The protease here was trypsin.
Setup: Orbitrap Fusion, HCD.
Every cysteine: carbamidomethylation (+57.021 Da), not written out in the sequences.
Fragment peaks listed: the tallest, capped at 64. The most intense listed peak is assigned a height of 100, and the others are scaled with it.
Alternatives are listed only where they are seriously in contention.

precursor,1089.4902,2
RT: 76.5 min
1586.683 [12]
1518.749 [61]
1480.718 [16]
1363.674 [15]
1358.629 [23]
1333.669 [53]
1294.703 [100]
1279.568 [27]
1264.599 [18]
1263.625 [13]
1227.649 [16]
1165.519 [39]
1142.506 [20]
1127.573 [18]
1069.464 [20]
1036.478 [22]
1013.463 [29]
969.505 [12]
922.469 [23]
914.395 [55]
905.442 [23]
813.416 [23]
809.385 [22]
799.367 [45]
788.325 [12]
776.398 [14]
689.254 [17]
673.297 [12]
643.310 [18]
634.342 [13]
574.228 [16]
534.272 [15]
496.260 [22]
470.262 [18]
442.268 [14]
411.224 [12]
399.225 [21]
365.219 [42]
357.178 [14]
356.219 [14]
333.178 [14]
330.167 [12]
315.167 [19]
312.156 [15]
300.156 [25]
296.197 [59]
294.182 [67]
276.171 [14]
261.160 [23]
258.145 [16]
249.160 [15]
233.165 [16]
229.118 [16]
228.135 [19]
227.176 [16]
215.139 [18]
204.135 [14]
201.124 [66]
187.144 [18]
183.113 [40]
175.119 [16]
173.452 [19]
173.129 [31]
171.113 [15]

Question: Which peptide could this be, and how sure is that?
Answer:
1) VTLYDGSYHEVDSSEMAFK (prob. 99%)

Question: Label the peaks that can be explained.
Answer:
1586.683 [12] [y14]
1518.749 [61] [?]
1480.718 [16] [?]
1363.674 [15] [?]
1358.629 [23] [?]
1333.669 [53] [?]
1294.703 [100] [?]
1279.568 [27] [y11]
1264.599 [18] [b11]
1263.625 [13] [?]
1227.649 [16] [?]
1165.519 [39] [b10]
1142.506 [20] [y10]
1127.573 [18] [?]
1069.464 [20] [?]
1036.478 [22] [b9]
1013.463 [29] [y9]
969.505 [12] [?]
922.469 [23] [?]
914.395 [55] [y8]
905.442 [23] [?]
813.416 [23] [?]
809.385 [22] [?]
799.367 [45] [y7]
788.325 [12] [?]
776.398 [14] [?]
689.254 [17] [?]
673.297 [12] [?]
643.310 [18] [?]
634.342 [13] [?]
574.228 [16] [?]
534.272 [15] [?]
496.260 [22] [y4]
470.262 [18] [?]
442.268 [14] [?]
411.224 [12] [?]
399.225 [21] [?]
365.219 [42] [y3]
357.178 [14] [?]
356.219 [14] [?]
333.178 [14] [?]
330.167 [12] [?]
315.167 [19] [?]
312.156 [15] [?]
300.156 [25] [?]
296.197 [59] [b3-H2O]
294.182 [67] [y2]
276.171 [14] [y2-H2O]
261.160 [23] [?]
258.145 [16] [?]
249.160 [15] [?]
233.165 [16] [?]
229.118 [16] [?]
228.135 [19] [?]
227.176 [16] [?]
215.139 [18] [?]
204.135 [14] [?]
201.124 [66] [b2]
187.144 [18] [?]
183.113 [40] [b2-H2O]
175.119 [16] [?]
173.452 [19] [?]
173.129 [31] [a2]
171.113 [15] [?]

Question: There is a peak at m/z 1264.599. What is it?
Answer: m/z: 1264.599 | Ion: b11 | Description: the first 11 residues (VTLYDGSYHEV), charge 1+

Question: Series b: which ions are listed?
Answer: b2, b9, b10 and b11.

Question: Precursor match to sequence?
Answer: theoretical_mz=1089.4884; error=+1.6 ppm.

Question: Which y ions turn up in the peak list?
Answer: y2, y3, y4, y7, y8, y9, y10, y11 and y14.